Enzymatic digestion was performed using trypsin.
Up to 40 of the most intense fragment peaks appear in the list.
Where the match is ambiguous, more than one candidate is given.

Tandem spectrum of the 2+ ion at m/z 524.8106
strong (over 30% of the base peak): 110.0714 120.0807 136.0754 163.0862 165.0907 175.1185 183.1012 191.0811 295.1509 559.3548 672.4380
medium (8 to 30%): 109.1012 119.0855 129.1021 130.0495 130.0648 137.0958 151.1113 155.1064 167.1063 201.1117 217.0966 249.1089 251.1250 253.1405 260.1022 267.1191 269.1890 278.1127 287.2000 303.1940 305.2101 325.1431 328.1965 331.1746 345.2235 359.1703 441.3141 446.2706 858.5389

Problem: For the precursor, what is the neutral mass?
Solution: In daltons, 1047.607, from (m/z − 1.00728) × 2.

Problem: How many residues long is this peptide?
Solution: 9 amino acid residues.

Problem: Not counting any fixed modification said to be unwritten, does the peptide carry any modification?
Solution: Yes. Modification(s): carbamylation on the N-terminus.

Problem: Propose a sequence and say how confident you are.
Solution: (+43.01)-FSVLITGLR (probable, 85%)

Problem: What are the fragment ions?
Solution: y1 +R = 175.1185; y3 +GL = 345.2235; y4 +T = 446.2706; y5 +I = 559.3548; y6 +L = 672.4380; y8 +SV = 858.5389; b1 +(+43.01)-F = 191.0811; b2 +S = 278.1127; y3-NH3 = 328.1965; b2-H2O = 260.1022; b3-H2O = 359.1703; a1 = 163.0862; Imm-F = 120.0807

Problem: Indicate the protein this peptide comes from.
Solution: Polymeric immunoglobulin receptor (Pigr, P15083), residues 307 to 315.

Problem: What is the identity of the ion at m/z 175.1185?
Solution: The ion y1 accounts for m/z 175.1185: the last residue (R), charge 1+.

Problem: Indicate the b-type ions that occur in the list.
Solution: b1 and b2.

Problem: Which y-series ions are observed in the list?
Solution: y1, y3, y4, y5, y6 and y8.